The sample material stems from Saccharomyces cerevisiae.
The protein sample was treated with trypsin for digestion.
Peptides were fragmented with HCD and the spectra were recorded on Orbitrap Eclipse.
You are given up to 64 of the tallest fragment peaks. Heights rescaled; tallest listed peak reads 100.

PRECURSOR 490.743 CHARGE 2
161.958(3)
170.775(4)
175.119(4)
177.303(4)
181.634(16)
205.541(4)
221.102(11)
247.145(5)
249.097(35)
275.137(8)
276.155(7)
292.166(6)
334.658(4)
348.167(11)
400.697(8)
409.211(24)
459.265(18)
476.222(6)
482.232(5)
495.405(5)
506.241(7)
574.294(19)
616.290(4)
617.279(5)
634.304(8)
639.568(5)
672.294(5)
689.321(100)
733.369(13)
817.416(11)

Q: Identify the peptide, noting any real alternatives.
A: YKDDGNLR
Confidence: 99%

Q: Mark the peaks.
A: y1 = 175.119 | b2-NH3 = 275.137 | b2 = 292.166 | y7-NH3++ = 400.697 | y7++ = 409.211 | y4 = 459.265 | parent-NH3++ = 482.232 | y5 = 574.294 | y6-NH3 = 672.294 | y6 = 689.321 | y7 = 817.416